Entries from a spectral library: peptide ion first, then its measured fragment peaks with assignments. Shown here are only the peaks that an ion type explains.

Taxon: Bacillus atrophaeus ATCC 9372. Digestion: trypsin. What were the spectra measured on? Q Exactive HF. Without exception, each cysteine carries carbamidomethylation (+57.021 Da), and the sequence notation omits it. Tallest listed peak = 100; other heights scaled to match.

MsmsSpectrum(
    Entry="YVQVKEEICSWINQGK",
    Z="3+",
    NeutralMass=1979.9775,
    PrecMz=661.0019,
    msms=[
    (147.113, 43, "y1"),
    (159.091, 34, "imm W"),
    (235.143, 100, "a2"),
    (263.139, 24, "b2"),
    (391.197, 20, "b3"),
    (446.234, 48, "y4"),
    (559.313, 36, "y5"),
    (745.399, 25, "y6"),
    (832.426, 51, "y7"),
    (876.437, 34, "b7")
]
)
ID confidence: confident, 99%

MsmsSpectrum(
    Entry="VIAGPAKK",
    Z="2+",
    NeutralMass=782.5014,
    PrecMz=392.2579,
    msms=[
    (70.066, 4, "imm P"),
    (72.081, 45, "imm V"),
    (84.081, 4, "imm K-NH3"),
    (86.097, 52, "imm L/I"),
    (129.102, 10, "y1-H2O"),
    (147.113, 3, "y1"),
    (185.165, 100, "a2"),
    (213.160, 27, "b2"),
    (226.119, 8, "int AGP"),
    (257.199, 2, "y2-H2O"),
    (275.207, 6, "y2"),
    (286.180, 2, "y6++"),
    (297.155, 12, "int AGPA"),
    (297.192, 7, "int PAK"),
    (342.723, 3, "y7++"),
    (354.214, 3, "int GPAK"),
    (443.293, 5, "y4"),
    (500.318, 13, "y5"),
    (571.357, 46, "y6")
]
)
ID confidence: confident, 99%

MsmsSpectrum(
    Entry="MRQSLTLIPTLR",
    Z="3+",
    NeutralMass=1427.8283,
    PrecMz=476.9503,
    msms=[
    (104.053, 2, "imm M"),
    (112.088, 2, "imm R-NH3"),
    (175.119, 9, "y1"),
    (187.144, 4, "int LT-CO"),
    (215.138, 4, "int LT"),
    (243.655, 15, "y4++"),
    (288.203, 4, "y2"),
    (350.183, 3, "b6-H2O++"),
    (359.187, 3, "b6++"),
    (389.249, 6, "y3"),
    (406.727, 3, "b7-H2O++"),
    (415.730, 3, "b7++"),
    (468.290, 4, "y4-H2O"),
    (469.279, 5, "y4-NH3"),
    (486.302, 100, "y4"),
    (503.240, 5, "b4"),
    (588.325, 4, "a5"),
    (599.386, 8, "y5"),
    (616.327, 5, "b5"),
    (689.378, 3, "a6"),
    (699.357, 14, "b6-H2O"),
    (712.471, 5, "y6"),
    (717.369, 16, "b6"),
    (802.457, 16, "a7"),
    (812.436, 5, "b7-H2O"),
    (813.523, 3, "y7"),
    (830.452, 38, "b7"),
    (943.537, 4, "b8")
]
)
ID confidence: confident, 99%

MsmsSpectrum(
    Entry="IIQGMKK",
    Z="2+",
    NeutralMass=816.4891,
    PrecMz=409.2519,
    msms=[
    (84.081, 10, "imm K-NH3"),
    (86.097, 100, "imm L/I"),
    (101.072, 8, "imm Q"),
    (129.102, 32, "y1-H2O"),
    (199.181, 40, "a2"),
    (227.175, 5, "b2"),
    (275.207, 4, "y2"),
    (352.710, 4, "y6++"),
    (463.269, 9, "y4"),
    (574.304, 13, "y5-NH3"),
    (591.327, 9, "y5"),
    (704.409, 5, "y6")
]
)
ID confidence: confident, 99%